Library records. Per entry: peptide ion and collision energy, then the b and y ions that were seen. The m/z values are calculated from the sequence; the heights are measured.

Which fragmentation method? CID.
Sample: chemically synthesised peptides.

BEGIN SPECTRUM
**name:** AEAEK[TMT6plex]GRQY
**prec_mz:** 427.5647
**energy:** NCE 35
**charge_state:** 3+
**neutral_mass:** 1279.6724
# m/z|Int.|Ion
540.804|100.0|y7^2
523.262|38.0|y4
201.087|25.0|b2
505.285|20.0|y6^2
440.764|19.0|y5^2
379.716|17.0|b5^2
550.307|9.0|b8^2
486.277|8.0|b7^2
401.167|7.0|b4
408.227|6.0|b6^2
182.081|5.0|y1
605.325|5.0|y8^2
272.124|4.0|b3
310.140|2.0|y2
466.241|2.0|y3
END SPECTRUM

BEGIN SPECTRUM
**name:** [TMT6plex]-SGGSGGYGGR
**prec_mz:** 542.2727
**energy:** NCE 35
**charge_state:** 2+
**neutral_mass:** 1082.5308
# m/z|Int.|Ion
767.343|100.0|y9
795.383|80.0|b7
632.320|76.0|b6
909.426|67.0|b9
852.405|51.0|b8
518.277|33.0|b4
175.119|24.0|y1
317.202|22.0|b1
289.162|21.0|y3
710.322|18.0|y8
509.247|17.0|y5
575.299|17.0|b5
431.245|15.0|b3
566.268|15.0|y6
374.224|13.0|b2
653.300|13.0|y7
452.225|8.0|y4
255.127|7.0|y5^2
232.140|2.0|y2
355.664|2.0|y8^2
384.175|2.0|y9^2
END SPECTRUM

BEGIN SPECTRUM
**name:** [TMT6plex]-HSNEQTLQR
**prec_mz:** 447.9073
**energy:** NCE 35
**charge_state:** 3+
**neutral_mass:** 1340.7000
# m/z|Int.|Ion
413.206|100.0|b5^2
416.262|87.3|y3
517.309|83.0|y4
349.177|78.7|b4^2
284.656|44.7|b3^2
175.119|36.2|y1
645.368|31.9|y5
584.301|27.7|b8^2
367.229|25.5|b1
303.178|23.4|y2
463.730|19.2|b6^2
454.261|14.9|b2
568.304|14.9|b3
697.347|12.8|b4
323.188|8.5|y5^2
387.709|8.5|y6^2
520.272|8.5|b7^2
774.410|8.5|y6
227.634|6.4|b2^2
259.158|6.4|y4^2
488.246|6.4|y8^2
825.405|4.3|b5
184.118|2.1|b1^2
208.634|2.1|y3^2
END SPECTRUM

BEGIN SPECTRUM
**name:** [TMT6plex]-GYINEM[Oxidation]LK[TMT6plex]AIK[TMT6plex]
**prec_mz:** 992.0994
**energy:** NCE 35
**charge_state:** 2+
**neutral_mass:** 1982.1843
# m/z|Int.|Ion
376.276|100.0|y1
804.465|100.0|b10^2
917.655|100.0|y4
1607.923|100.0|b10
560.397|50.0|y3
806.425|50.0|b5
END SPECTRUM

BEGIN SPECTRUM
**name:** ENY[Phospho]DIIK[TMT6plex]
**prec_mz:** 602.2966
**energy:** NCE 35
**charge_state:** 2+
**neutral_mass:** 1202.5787
# m/z|Int.|Ion
489.360|100.0|y2
376.276|91.0|y1
715.233|20.0|b5
828.318|15.0|b6
717.471|5.0|y4
960.500|4.0|y5
359.239|3.0|y4^2
487.122|3.0|b3
537.775|2.0|y6^2
END SPECTRUM

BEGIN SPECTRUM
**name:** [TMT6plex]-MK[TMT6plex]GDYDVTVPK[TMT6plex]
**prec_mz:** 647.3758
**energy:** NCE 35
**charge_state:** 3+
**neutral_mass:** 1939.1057
# m/z|Int.|Ion
584.807|100.0|b6^2
473.328|89.0|y2
445.762|50.0|b4^2
684.865|46.0|b8^2
734.400|41.0|b9^2
634.341|26.0|b7^2
772.513|23.0|y5
1050.603|12.0|y7
673.445|11.0|y4
376.276|7.0|y1
572.397|7.0|y3
527.294|4.0|b5^2
790.458|3.0|y10^2
887.540|3.0|y6
359.738|2.0|b2^2
611.829|2.0|y9^2
890.517|2.0|b4
1467.792|2.0|b9
237.168|1.0|y2^2
361.211|1.0|b1
388.249|1.0|b3^2
1267.676|1.0|b7
END SPECTRUM

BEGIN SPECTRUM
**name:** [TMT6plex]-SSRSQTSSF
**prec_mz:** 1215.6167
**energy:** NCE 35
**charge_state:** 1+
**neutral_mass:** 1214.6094
# m/z|Int.|Ion
1050.538|100.0|b8
560.335|50.0|b3
812.390|23.5|y7
775.426|21.4|b5
899.422|21.4|y8
647.367|18.4|b4
876.474|13.3|b6
441.198|9.2|y4
963.506|9.2|b7
404.234|5.1|b2
569.257|5.1|y5
END SPECTRUM

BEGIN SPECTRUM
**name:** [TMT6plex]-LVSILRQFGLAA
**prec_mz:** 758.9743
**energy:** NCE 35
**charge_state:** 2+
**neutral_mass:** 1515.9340
# m/z|Int.|Ion
714.450|100.0|b11^2
678.932|47.0|b10^2
1075.626|23.0|y10
642.439|22.0|b4
1174.694|22.0|y11
622.390|18.0|b9^2
343.254|16.0|b1
529.355|13.0|b3
875.510|13.0|y8
442.323|12.0|b2
456.316|10.0|b6^2
593.879|9.0|b8^2
988.594|9.0|y9
520.345|5.0|b7^2
911.624|5.0|b6
1243.772|3.0|b9
587.851|2.0|y11^2
1186.751|2.0|b8
1356.856|2.0|b10
606.325|1.0|y6
1039.682|1.0|b7
END SPECTRUM

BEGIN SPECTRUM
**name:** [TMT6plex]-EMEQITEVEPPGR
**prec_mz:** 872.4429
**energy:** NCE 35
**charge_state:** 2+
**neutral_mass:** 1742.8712
# m/z|Int.|Ion
426.246|100.0|y4
1318.640|100.0|b9
747.354|30.0|b4
1090.529|28.0|b7
1189.597|27.0|b8
619.296|21.0|b3
860.439|16.0|b5
1125.590|16.0|y10
884.447|14.0|y8
654.357|13.0|y6
1385.673|13.0|y12
359.213|11.0|b1
961.486|11.0|b6
997.531|11.0|y9
1254.632|9.0|y11
490.253|8.0|b2
783.400|7.0|y7
555.289|5.0|y5
329.193|3.0|y3
1569.767|3.0|b12
392.203|1.0|y7^2
1415.693|1.0|b10
END SPECTRUM

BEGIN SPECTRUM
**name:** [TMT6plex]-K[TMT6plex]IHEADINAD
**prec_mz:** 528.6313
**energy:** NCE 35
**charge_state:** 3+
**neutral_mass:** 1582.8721
# m/z|Int.|Ion
690.406|100.0|b8^2
633.385|53.1|b7^2
576.843|46.9|b6^2
725.925|34.4|b9^2
205.082|9.4|y2
419.289|9.4|b3^2
319.125|3.1|y3
END SPECTRUM

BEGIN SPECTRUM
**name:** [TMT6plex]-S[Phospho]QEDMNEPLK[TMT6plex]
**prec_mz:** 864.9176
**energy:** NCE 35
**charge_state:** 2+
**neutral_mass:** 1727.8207
# m/z|Int.|Ion
586.413|100.0|y3
960.539|84.0|y6
769.297|52.0|b4
1143.423|52.0|b7
376.276|33.0|y1
1075.566|26.0|y7
829.498|19.0|y5
654.270|17.0|b3
1332.667|17.0|y9
715.455|16.0|y4
1353.560|13.0|b9
1014.380|12.0|b6
900.337|11.0|b5
397.169|8.0|b1
489.360|7.0|y2
1204.608|7.0|y8
602.808|2.0|y8^2
415.253|1.0|y5^2
525.227|1.0|b2
666.837|1.0|y9^2
END SPECTRUM